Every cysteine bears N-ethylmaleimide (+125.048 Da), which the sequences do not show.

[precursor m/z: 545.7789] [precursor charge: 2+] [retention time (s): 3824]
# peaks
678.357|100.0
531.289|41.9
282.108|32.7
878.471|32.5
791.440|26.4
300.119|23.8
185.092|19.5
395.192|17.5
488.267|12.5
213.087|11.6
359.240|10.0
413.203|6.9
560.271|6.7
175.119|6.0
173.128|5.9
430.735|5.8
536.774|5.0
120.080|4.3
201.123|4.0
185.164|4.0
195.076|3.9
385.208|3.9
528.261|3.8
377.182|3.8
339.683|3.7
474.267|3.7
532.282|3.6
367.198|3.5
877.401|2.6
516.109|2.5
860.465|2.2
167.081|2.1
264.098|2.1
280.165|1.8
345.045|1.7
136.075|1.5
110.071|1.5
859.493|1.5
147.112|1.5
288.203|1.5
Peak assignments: 175.119 -> y_1 | 288.203 -> y_2 | 359.240 -> y_3 | 474.267 -> y_4 | 531.289 -> y_5 | 678.357 -> y_6 | 339.683 -> y_6^2 | 791.440 -> y_7 | 878.471 -> y_8 | 488.267 -> y_9^2 | 213.087 -> b_2 | 300.119 -> b_3 | 413.203 -> b_4 | 560.271 -> b_5 | 860.465 -> y_8-18 | 430.735 -> y_8-18^2 | 195.076 -> b_2-18 | 282.108 -> b_3-18 | 395.192 -> b_4-18 | 185.092 -> a_2 | 385.208 -> a_4 | 536.774 -> precursor-18^2 | 173.128 -> internal SL-28 | 201.123 -> internal SL | 120.080 -> F immonium
Call: DPSLFGDAIR
Reliability: 99%
Not ruled out: none
Modified residues: none | Intensity explained: 91% | Bonds covered: 9 of 9 | Residues the ladder does not order: none

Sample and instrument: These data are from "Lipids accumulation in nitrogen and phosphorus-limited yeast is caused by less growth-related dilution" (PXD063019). Species listed for the study: Yarrowia lipolytica and Rhodotorula toruloides. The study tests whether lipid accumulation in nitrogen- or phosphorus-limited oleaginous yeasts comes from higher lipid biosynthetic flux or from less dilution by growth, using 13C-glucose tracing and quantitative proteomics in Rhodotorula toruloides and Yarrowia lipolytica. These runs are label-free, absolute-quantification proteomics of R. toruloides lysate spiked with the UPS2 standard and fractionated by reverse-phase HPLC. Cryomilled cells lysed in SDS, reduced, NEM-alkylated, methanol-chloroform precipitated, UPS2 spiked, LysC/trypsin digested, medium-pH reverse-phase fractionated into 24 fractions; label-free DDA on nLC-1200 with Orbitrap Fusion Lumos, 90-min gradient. Sample conditions: strain: IFO0880; material: cells; method: label-free data-dependent acquisition, Orbitrap Fusion Lumos. Digestion of the proteins employed trypsin. Fragmented by HCD.